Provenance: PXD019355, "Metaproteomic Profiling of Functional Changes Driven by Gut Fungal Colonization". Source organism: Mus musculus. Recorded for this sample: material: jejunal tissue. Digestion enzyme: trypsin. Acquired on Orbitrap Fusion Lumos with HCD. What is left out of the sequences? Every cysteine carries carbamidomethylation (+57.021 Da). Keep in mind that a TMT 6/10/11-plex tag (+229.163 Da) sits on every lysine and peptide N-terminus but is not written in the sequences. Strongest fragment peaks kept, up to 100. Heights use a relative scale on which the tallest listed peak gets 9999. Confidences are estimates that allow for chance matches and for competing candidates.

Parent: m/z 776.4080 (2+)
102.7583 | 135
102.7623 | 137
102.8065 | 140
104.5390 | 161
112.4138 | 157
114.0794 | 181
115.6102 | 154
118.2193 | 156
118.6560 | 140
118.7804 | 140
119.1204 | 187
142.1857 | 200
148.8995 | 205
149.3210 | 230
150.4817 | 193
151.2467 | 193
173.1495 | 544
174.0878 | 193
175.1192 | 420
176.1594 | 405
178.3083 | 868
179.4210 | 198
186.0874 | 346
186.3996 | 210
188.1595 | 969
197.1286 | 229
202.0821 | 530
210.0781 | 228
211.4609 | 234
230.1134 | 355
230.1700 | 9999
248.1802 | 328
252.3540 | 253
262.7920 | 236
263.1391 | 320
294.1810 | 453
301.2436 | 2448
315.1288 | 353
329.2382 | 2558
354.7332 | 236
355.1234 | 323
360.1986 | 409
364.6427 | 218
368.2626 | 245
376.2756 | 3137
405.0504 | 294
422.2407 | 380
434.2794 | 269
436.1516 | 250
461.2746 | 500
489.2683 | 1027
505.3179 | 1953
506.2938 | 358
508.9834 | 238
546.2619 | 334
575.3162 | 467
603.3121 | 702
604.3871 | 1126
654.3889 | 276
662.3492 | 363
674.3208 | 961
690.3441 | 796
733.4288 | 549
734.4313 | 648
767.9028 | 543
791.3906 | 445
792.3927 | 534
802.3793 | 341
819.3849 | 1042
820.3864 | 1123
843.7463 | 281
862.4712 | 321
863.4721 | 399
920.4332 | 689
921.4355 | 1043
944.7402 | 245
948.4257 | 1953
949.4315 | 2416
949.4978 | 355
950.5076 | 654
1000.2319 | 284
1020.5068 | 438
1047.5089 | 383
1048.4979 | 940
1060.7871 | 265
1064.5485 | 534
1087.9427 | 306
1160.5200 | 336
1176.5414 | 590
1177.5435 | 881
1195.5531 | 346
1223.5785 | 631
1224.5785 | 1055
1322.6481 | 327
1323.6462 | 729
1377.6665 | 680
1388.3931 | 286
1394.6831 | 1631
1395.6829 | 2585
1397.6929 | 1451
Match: VCNSEEVEK
Confidence in the match: near certain
Modified residues: only the fixed ones
Theoretical neutral mass: 1550.8016 Da
Explained intensity: 46%
Backbone bonds with an ion: 8 of 8
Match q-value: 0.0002
Precursor neutral mass: 1550.801 Da
Cleavage: one end was not made by the enzyme
Residues whose order the peaks leave open: none
Peak assignments:
376.2756 y1
505.3179 y2
604.3871 y3
733.4288 y4
862.4712 y5
949.4978 y6
1223.5785 y8
329.2382 b1
489.2683 b2
603.3121 b3
690.3441 b4
819.3849 b5
948.4257 b6
1176.5414 b8
301.2436 a1
461.2746 a2
575.3162 a3
662.3492 a4
791.3906 a5
920.4332 a6
230.1700 tag ion